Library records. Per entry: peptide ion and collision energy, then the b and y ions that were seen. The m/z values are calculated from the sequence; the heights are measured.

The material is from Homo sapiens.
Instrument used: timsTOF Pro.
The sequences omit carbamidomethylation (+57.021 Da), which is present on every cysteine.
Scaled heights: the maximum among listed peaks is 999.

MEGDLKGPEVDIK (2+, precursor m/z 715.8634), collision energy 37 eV
260.197 960 [y2]
261.090 844 [b2]
433.139 568 [b4]
474.292 381 [y4]
546.223 447 [b5]
700.388 248 [y6]
731.339 348 [b7]
757.409 999 [y7]
885.504 425 [y8]
998.588 331 [y9]
1171.530 215 [b11]
1284.614 281 [b12]

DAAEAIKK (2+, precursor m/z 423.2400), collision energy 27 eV
258.108 157 [b3]
275.208 354 [y2]
387.151 237 [b4]
388.292 336 [y3]
458.188 221 [b5]
459.329 650 [y4]
588.372 999 [y5]
659.409 634 [y6]
730.446 27 [y7]

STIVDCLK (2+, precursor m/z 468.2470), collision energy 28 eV
420.228 465 [y3]
535.254 326 [y4]
634.323 999 [y5]
747.407 497 [y6]
789.381 342 [b7]
848.455 278 [y7]

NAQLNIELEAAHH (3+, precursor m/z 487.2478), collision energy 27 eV
314.146 372 [b3]
339.172 999 [y6^2+]
427.230 538 [b4]
435.210 544 [y4]
541.273 438 [b5]
564.253 420 [y5]
654.357 526 [b6]
677.337 325 [y6]
806.379 337 [y7]
919.463 467 [y8]

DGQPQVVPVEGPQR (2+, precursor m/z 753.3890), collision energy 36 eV
457.252 999 [y4]
526.226 615 [b5]
625.294 274 [b6]
724.362 240 [b7]
782.416 519 [y7]
881.484 538 [y8]
980.552 298 [y9]
1205.664 259 [y11]

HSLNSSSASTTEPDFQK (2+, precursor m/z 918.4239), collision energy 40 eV
225.098 886 [b2]
539.257 460 [b5]
634.320 999 [y5]
784.358 633 [b8]
965.457 273 [y8]
972.438 333 [b10]
1052.490 346 [y9]
1202.528 340 [b12]
1210.559 406 [y11]
1297.591 553 [y12]
1384.623 353 [y13]
1414.608 266 [b14]
1611.750 60 [y15]

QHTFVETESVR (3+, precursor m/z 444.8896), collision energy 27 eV
266.125 999 [b2]
274.187 365 [y2]
361.219 296 [y3]
367.172 279 [b3]
490.262 675 [y4]
514.241 186 [b4]
591.310 475 [y5]
613.309 227 [b5]
720.352 465 [y6]
742.352 486 [b6]
1067.537 103 [y9]

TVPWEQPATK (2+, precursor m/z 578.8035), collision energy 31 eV
416.250 490 [y4]
544.309 999 [y5]
673.352 496 [y6]
859.431 764 [y7]
956.484 483 [y8]

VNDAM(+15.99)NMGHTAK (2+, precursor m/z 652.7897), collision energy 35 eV
329.146 747 [b3]
513.278 827 [y5]
547.218 616 [b5]
661.261 383 [b6]
758.361 989 [y7]
792.302 757 [b7]
849.323 656 [b8]
905.397 434 [y8]
976.434 999 [y9]
1091.461 717 [y10]

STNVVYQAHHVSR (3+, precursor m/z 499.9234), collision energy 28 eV
262.151 404 [y2]
303.130 377 [b3]
318.172 563 [y5^2+]
353.691 579 [y6^2+]
361.219 574 [y3]
402.198 505 [b4]
417.720 882 [y7^2+]
498.278 909 [y4]
499.252 691 [y8^2+]
501.267 229 [b5]
548.786 558 [y9^2+]
635.337 399 [y5]
655.342 351 [y11^2+]
706.374 999 [y6]
834.433 430 [y7]
997.496 292 [y8]
1096.565 781 [y9]

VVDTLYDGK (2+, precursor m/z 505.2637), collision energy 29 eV
319.161 465 [y3]
482.225 647 [y4]
595.309 999 [y5]
696.356 530 [y6]
811.383 760 [y7]
910.452 452 [y8]

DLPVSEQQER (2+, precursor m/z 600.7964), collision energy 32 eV
425.239 146 [b4]
432.220 188 [y3]
560.279 600 [y4]
689.321 90 [y5]
776.353 999 [y6]
875.422 375 [y7]
972.474 609 [y8]

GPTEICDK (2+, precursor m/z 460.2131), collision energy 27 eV
262.140 984 [y2]
422.170 999 [y3]
535.254 265 [y4]
664.297 943 [y5]
765.345 214 [y6]